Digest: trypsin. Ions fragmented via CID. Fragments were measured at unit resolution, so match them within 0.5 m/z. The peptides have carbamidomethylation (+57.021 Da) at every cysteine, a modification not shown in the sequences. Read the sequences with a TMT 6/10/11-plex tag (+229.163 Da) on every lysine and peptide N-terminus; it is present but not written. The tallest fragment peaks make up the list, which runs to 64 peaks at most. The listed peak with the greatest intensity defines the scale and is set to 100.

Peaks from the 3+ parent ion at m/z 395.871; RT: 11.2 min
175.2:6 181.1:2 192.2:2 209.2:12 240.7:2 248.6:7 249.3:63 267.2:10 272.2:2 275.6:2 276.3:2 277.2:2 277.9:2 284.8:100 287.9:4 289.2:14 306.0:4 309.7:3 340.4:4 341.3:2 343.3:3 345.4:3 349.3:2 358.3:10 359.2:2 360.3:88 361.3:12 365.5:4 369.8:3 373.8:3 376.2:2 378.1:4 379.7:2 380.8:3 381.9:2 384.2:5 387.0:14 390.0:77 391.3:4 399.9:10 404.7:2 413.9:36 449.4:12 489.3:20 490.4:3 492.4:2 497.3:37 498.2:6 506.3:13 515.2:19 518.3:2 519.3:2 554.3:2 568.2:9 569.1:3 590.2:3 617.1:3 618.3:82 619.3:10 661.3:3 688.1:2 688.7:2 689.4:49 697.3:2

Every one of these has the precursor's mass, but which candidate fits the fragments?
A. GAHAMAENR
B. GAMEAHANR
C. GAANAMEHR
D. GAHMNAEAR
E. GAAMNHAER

Candidate B. Compare the matched b and y ions: 10 for A, 16 for B, 3 for C, 4 for D and 3 for E.

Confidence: very strong, 99%
Labelled peaks: 175.2 is y1; 249.3 is y4++; 272.2 is y2-NH3; 284.8 is y5++; 289.2 is y2; 309.7 is b4++; 349.3 is y6++; 358.3 is b2; 359.2 is b2 isotope; 360.3 is y3; 361.3 is y3 isotope; 390.0 is prec-H2O+++; 413.9 is b6++; 449.4 is b7++; 489.3 is b3; 490.4 is b3 isotope; 497.3 is y4; 498.2 is y4 isotope; 506.3 is b8++; 568.2 is y5; 569.1 is y5 isotope; 618.3 is b4; 619.3 is b4 isotope; 689.4 is b5